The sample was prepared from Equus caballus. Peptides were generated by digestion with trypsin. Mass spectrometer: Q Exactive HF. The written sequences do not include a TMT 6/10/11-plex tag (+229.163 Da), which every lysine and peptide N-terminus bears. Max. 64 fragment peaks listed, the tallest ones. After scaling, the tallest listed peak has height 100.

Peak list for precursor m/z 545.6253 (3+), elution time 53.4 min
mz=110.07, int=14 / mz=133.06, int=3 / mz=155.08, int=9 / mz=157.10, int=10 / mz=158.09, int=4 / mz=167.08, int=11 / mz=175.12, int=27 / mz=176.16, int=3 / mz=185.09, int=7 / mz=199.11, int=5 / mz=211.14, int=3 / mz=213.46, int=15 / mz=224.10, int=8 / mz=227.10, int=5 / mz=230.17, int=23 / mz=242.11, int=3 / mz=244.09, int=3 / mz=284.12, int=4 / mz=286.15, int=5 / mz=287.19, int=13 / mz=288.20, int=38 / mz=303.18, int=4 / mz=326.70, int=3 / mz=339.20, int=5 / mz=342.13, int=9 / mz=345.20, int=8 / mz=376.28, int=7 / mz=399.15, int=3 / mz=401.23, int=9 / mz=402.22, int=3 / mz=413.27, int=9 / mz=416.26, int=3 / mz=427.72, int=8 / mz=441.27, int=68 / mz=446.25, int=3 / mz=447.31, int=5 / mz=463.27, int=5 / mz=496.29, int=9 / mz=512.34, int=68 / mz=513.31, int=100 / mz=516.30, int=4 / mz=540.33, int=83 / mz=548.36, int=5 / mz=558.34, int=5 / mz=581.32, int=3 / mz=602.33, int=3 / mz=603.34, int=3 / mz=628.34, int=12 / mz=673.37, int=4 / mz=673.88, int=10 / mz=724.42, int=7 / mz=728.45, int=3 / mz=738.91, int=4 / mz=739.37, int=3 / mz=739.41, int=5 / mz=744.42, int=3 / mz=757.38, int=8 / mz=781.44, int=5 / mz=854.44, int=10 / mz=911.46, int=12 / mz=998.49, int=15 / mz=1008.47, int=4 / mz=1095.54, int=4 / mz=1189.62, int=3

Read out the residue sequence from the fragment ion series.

The precursor at m/z 545.6253 with charge 3+ has a neutral mass of 1633.854 Da.

Take water plus a proton (19.018) as the start and read the y series from the C-terminus:
y1 175.12: +156.10 = R
y2 303.18: +128.06 = Q
y3 416.26: +113.08 = L/I
y4 513.31: +97.05 = P
y5 628.34: +115.03 = D
y6 757.38: +129.04 = E
y7 854.44: +97.06 = P
y8 911.46: +57.02 = G
y9 998.49: +87.03 = S
y10 1095.54: +97.05 = P
Taking the last y ion from MH+ leaves 539.32 = a stretch of undetermined residues

b-ion ladder, read starting at the N-terminus, from a single proton (1.007):
b1 287.19: +286.18 = G with the terminal +229.16
b3 441.27: +154.08 = possibly G + P
b4 540.33: +99.06 = V
b6 724.42: +184.09 = possibly P + S
b7 781.44: +57.02 = G

So far the sequence reads G<154.08>VPSGPEDPLQR, with masses in place of the unread parts. Read L as L or I.

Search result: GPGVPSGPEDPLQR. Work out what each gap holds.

PG weighs 154.074, for the gap of 154.08.
Whole peptide: calculated 1633.863 Da, measured 1633.854.

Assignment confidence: almost certain
Peak annotations: 513.31 [y4], 540.33 [b4], 441.27 [b3], 512.34 [a4], 175.12 [y1], 230.17 [cleaved tag], 998.49 [y9], 287.19 [b1], 628.34 [y5], 911.46 [y8], 167.08 [int PS-H2O], 854.44 [y7], 157.10 [int GV], 496.29 [y4-NH3], 155.08 [int PG], 413.27 [a3], 342.13 [int PED], 427.72 [y7++], 224.10 [int PSG-H2O], 757.38 [y6], 185.09 [int PS], 724.42 [b6], 286.15 [y2-NH3], 781.44 [b7], 227.10 [int PE], 339.20 [int PLQ], 199.11 [int PE-CO], 158.09 [y1-NH3], 303.18 [y2], 1095.54 [y10], 284.12 [int GPE], 242.11 [int PSG], 399.15 [int GPED], 211.14 [int PL], 739.37 [y6-H2O], 416.26 [y3]